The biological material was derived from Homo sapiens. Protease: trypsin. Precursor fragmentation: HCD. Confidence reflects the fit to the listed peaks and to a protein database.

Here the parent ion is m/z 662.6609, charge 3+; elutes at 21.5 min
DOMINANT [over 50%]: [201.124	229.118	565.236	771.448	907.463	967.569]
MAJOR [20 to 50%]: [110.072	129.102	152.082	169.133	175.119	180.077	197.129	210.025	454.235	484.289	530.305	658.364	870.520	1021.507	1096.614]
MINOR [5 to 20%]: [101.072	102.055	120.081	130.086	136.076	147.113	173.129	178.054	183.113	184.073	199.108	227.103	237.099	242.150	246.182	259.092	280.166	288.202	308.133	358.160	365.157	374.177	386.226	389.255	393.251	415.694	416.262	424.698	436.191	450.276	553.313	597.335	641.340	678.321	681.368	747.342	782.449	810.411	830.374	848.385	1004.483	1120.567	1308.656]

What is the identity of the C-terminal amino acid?
Arginine, R.

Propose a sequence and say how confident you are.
{"[Acetyl]-HGAGAEISTVNPEQYSKR": "99%"}

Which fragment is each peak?
175.119,y1
553.313,y4
681.368,y5
810.411,y6
907.463,y7
454.235,y7(2+)
1021.507,y8
1120.567,y9
1308.656,y11
180.077,b1
237.099,b2
308.133,b3
365.157,b4
436.191,b5
565.236,b6
678.321,b7
1004.483,y8-17
747.342,b8-18
374.177,b8-18(2+)
848.385,b9-18
424.698,b9-18(2+)
152.082,a1
101.072,Imm-Q
102.055,Imm-E
110.072,Imm-H
136.076,Imm-Y
Further peaks fit a co-eluting peptide: VEEPVLQNQIR (2+, m/z 662.86): b2 229.118, y2 288.202, b3 358.160, y3 416.262, y4 530.305, y5 658.364, y6 771.448, y7 870.520, y8 967.569, y9 1096.614